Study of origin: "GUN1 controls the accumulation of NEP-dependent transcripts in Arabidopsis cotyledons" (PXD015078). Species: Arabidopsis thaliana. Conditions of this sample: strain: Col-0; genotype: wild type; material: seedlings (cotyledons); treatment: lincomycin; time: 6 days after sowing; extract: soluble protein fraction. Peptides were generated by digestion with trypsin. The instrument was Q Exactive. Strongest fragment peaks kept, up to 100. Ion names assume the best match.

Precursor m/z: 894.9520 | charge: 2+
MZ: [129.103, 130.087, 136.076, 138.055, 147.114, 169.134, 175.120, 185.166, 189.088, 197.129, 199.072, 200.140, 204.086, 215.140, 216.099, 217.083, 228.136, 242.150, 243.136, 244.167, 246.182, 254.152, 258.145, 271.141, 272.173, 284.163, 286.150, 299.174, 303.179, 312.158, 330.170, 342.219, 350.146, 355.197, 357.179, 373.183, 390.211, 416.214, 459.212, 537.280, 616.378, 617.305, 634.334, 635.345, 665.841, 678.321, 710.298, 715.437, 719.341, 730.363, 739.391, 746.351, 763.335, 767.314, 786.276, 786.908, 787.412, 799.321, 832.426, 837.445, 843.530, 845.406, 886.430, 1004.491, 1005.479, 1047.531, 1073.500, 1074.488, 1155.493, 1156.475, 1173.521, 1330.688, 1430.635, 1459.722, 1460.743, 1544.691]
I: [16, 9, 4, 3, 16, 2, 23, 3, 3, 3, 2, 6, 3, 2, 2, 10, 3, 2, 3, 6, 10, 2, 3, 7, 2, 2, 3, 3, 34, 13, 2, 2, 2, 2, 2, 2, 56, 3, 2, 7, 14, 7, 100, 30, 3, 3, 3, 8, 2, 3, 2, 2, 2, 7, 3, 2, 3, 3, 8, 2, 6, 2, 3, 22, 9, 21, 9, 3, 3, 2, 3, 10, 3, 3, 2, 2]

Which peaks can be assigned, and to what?
* 129.103 = y1-H2O+
* 130.087 = y1-NH3+
* 147.114 = y1+
* 189.088 = a2+
* 199.072 = b2-H2O+
* 217.083 = b2+
* 228.136 = VGA internal
* 246.182 = y2+
* 312.158 = b3-H2O+
* 330.170 = b3+
* 357.179 = LEN internal
* 459.212 = b4+
* 616.378 = y6+
* 665.841 = y12++
* 715.437 = y7+
* 730.363 = y13++
* 786.908 = y14++
* 787.412 = y14++ iso1
* 799.321 = b7-H2O+
* 837.445 = y15++
* 843.530 = y8+
* 886.430 = precursor-NH3++
* 1173.521 = b10+
* 1330.688 = y12+
* 1430.635 = b13+
* 1459.722 = y13+

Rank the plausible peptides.
DTLENDEEKVGAEIVK (0.99)

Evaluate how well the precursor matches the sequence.
Referenced to the computed m/z of 894.9467, the error is +5.9 ppm.

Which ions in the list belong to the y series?
y1, y2, y6, y7, y8, y12, y13, y14 and y15.

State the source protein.
Chaperonin 60 subunit beta 2, chloroplastic (CPN60B2, Q9LJE4), residues 481 to 496 (not unique: other genes encoding it, 2).

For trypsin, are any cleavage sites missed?
Yes, 1; the enzyme did not cut after K9.